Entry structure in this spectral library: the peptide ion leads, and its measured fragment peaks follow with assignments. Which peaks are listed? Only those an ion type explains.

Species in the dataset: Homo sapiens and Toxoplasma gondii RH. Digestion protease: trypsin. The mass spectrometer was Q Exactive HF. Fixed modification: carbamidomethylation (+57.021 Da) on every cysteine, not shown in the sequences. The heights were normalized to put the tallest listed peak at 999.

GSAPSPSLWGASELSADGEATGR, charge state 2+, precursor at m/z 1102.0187
(185.093; 12) (PS internal)
(280.165; 15) (PSL-H2O internal)
(298.177; 11) (PSL internal)
(369.177; 12) (PSPS internal)
(404.227; 20) (y4)
(482.262; 12) (PSPSL internal)
(484.257; 16) (PSLW internal)
(590.291; 184) (y6)
(668.341; 27) (PSPSLW internal)
(679.340; 31) (b8-H2O)
(697.356; 10) (b8)
(705.319; 32) (y7)
(776.355; 51) (y8)
(863.387; 146) (y9)
(883.427; 23) (b9)
(902.427; 118) (y18(2+))
(976.473; 148) (y10)
(994.478; 90) (y20(2+))
(1105.502; 88) (y11)
(1192.548; 335) (y12)
(1263.585; 215) (y13)
(1320.606; 999) (y14)
(1506.679; 790) (y15)
(1619.765; 152) (y16)
(1803.844; 247) (y18)
Est. probability: 0.99

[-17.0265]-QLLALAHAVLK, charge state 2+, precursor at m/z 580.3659
(110.072; 76) (immonium H)
(129.102; 94) (y1-H2O)
(130.087; 54) (y1-NH3)
(147.113; 72) (y1)
(157.134; 54) (LA-CO internal)
(185.130; 57) (LA internal)
(197.130; 74) (a2)
(209.104; 72) (AH internal)
(260.198; 106) (y2)
(280.143; 116) (AHA internal)
(310.213; 104) (a3)
(338.208; 527) (b3)
(359.267; 122) (y3)
(379.210; 100) (AHAV internal)
(393.223; 135) (ALAH internal)
(409.247; 323) (b4)
(430.309; 93) (y4)
(567.366; 269) (y5)
(638.396; 999) (y6)
(730.430; 366) (b7)
(751.487; 715) (y7)
(801.459; 488) (b8)
(822.515; 368) (y8)
Est. probability: 0.99

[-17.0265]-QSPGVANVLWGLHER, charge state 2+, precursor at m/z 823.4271
(175.119; 107) (y1)
(452.218; 100) (b5)
(523.253; 60) (b6)
(611.324; 145) (y5)
(736.378; 57) (b14(2+))
(797.406; 299) (y6)
(1092.548; 999) (b11)
(1123.592; 423) (y9)
(1194.648; 467) (y10)
(1205.629; 359) (b12)
Est. probability: 0.99

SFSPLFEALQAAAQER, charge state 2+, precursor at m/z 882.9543
(120.081; 33) (immonium F)
(175.120; 31) (y1)
(183.150; 40) (PL-CO internal)
(207.113; 26) (a2)
(211.144; 42) (PL internal)
(235.109; 24) (b2)
(298.176; 31) (SPL internal)
(358.212; 28) (PLF internal)
(442.231; 18) (EALQ internal)
(445.246; 18) (FSPL internal)
(503.261; 61) (y4)
(574.294; 83) (y5)
(628.303; 32) (y6-NH3)
(645.331; 231) (y6)
(773.390; 304) (y7)
(886.479; 358) (y8)
(957.514; 627) (y9)
(1086.559; 692) (y10)
(1233.622; 999) (y11)
(1443.750; 325) (y13)
Est. probability: 0.99